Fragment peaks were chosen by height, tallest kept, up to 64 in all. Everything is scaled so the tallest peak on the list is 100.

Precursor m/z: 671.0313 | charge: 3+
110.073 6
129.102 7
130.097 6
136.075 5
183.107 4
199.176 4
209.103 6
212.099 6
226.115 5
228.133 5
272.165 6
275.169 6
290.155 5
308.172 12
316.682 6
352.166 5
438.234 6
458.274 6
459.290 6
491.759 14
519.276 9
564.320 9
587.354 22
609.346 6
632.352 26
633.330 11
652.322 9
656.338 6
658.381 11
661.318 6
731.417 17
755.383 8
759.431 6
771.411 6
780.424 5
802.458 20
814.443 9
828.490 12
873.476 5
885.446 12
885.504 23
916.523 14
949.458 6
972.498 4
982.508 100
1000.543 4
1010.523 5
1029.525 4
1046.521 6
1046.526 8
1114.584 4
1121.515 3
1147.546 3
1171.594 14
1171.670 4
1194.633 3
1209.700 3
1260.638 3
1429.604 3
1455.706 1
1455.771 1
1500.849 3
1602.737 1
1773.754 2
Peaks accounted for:
* 771.411 = y(7)
* 885.446 = y(9) +GG
* 982.508 = y(10) +P
* 491.759 = y(10)(2+)
* 209.103 = b(2) +HA
* 308.172 = b(3) +V
* 519.276 = b(5) +PN
* 632.352 = b(6) +L
* 316.682 = b(6)(2+)
* 731.417 = b(7) +V
* 802.458 = b(8) +A
* 228.133 = internal NL
* 110.073 = H immonium
Candidate: HAVPNLVANLPGGGQSQPVR (confidence 90%)
Elemental formula: C87H143N29O26
Precursor error: -1.9 ppm
Share of listed intensity explained: 42%
Source protein: Catenin (cadherin-associated protein), delta 1 (LOC109093353, A0A8C1IEW5)
Location: 740-759
Precursor neutral mass: 2010.072 Da
Order not fixed by the main ion series: H1-A2, P4-N5, N9-L10, G14-R20

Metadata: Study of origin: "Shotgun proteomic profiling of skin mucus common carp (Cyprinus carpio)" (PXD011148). Material from Cyprinus carpio was analysed. Sample details: material: skin mucus; treatment: Ichthyophthirius multifiliis exposure by cohabitation; time: 9 days post-exposure; group: exposed 9 days. The digest was prepared with trypsin. Instrument of acquisition: TripleTOF 5600.